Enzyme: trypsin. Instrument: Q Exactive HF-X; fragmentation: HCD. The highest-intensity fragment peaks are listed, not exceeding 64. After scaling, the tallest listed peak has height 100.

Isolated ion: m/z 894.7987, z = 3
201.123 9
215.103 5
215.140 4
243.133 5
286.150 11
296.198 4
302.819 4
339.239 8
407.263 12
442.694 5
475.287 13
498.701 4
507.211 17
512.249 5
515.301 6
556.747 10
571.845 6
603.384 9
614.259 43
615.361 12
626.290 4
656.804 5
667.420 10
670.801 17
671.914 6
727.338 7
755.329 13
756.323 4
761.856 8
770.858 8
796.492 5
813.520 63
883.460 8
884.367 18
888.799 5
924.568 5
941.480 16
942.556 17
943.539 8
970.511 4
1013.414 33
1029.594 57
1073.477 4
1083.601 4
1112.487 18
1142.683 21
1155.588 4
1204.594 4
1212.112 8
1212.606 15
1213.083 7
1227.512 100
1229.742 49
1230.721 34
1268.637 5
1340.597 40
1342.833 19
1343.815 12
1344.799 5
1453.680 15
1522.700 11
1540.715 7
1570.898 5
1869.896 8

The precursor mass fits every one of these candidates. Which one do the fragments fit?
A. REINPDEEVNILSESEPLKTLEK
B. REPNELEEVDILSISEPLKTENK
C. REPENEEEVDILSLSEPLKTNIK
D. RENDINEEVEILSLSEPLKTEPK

REPENEEEVDILSLSEPLKTNIK, labeled C. Matching b and y ions: 2 for A, 3 for B, 33 for C and 3 for D.

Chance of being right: 0.99
What each peak is:
LS internal: 201.123
VD internal: 215.103
b2: 286.150
PLK internal: 339.239
y7²⁺: 407.263
b7²⁺: 442.694
y4: 475.287
b8-NH3²⁺: 498.701
b8²⁺: 507.211
b4: 512.249
y9²⁺: 515.301
b9²⁺: 556.747
y10²⁺: 571.845
y5: 603.384
b10²⁺: 614.259
y11²⁺: 615.361
b5: 626.290
b11²⁺: 670.801
y12²⁺: 671.914
b12²⁺: 727.338
b6: 755.329
b13-H2O²⁺: 761.856
b13²⁺: 770.858
y7-NH3: 796.492
y7: 813.520
b7: 884.367
parent-H2O³⁺: 888.799
y8-H2O: 924.568
y8: 942.556
b8: 1013.414
y9: 1029.594
b9: 1112.487
y10: 1142.683
b21²⁺: 1212.112
b21²⁺+i: 1212.606
b10: 1227.512
b22²⁺: 1268.637
b11: 1340.597
b12: 1453.680
b13-H2O: 1522.700
b13: 1540.715
y14: 1570.898
b16: 1869.896